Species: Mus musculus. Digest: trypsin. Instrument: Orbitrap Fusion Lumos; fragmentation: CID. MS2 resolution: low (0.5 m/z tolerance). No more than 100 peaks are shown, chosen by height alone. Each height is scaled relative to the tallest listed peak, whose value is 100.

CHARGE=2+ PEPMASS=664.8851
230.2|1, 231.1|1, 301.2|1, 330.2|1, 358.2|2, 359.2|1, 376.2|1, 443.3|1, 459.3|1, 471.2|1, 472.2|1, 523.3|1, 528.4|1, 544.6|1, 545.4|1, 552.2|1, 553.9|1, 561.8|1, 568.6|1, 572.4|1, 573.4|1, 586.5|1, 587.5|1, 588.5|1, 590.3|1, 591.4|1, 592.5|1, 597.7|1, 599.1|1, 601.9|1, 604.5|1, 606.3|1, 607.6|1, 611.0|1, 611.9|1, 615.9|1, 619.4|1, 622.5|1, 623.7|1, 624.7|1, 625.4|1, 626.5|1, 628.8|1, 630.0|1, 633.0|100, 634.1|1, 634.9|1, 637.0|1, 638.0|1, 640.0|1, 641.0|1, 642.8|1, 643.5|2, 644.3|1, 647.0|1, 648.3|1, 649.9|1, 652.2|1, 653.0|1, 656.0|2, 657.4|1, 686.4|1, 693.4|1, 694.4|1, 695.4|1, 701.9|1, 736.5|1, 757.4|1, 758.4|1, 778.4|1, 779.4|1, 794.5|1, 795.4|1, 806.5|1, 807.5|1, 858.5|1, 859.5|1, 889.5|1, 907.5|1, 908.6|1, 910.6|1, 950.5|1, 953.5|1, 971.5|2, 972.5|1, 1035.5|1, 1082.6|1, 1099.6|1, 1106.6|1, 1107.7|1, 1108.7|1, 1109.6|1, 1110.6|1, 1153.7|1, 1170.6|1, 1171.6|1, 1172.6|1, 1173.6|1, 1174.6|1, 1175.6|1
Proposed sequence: [TMT6plex]-QLTAYM[Oxidation]K[TMT6plex]
Est. probability: 90%
Other candidates: n/a
Modifications: a TMT 6/10/11-plex tag on the N-terminus, oxidation on M6 and a TMT 6/10/11-plex tag on K7
Theoretical neutral mass: 1327.7576 Da
Mass error: -1.4 ppm
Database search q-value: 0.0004
Organism: Mus musculus
Precursor neutral mass: 1327.756 Da